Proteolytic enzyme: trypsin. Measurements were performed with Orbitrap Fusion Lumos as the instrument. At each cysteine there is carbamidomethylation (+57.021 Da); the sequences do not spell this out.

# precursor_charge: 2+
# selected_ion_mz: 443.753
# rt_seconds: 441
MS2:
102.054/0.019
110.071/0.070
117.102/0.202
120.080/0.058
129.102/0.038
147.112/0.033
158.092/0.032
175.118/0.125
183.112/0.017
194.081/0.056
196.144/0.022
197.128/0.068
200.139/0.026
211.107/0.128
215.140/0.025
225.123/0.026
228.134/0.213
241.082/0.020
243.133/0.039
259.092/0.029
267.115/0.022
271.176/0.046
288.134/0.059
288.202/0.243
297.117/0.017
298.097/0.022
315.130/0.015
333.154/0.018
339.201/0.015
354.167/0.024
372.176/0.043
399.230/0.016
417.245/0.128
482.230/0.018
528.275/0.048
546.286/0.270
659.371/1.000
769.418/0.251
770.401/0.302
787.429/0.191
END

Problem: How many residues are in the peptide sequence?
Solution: Length: 7 residues.

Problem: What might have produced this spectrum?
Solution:
1. VQLEELR (prob. 0.99)

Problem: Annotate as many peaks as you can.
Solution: y1 175.12, y2 288.20, y3 417.25, y4 546.29, y5 659.37, y6 787.43, b2 228.13, y1-NH3 158.09, y2-NH3 271.18, y3-H2O 399.23, y4-H2O 528.28, y6-H2O 769.42, y6-NH3 770.40, b2-NH3 211.11, a2 200.14, int LE-CO 215.14, int LE-H2O 225.12, int EE-H2O 241.08, int LE 243.13, int EE 259.09, int LEE-H2O 354.17, int LEE 372.18, imm E 102.05

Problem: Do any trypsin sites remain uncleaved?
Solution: It has none.

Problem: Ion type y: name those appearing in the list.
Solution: y1, y2, y3, y4, y5 and y6.

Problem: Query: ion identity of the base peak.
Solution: The signal at m/z 659.371 is annotated y5: the last 5 residues (LEELR), charge 1+.

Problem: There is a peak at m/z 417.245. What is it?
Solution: The peak at m/z 417.245 is the ion y3, which here means the last 3 residues (ELR), charge 1+.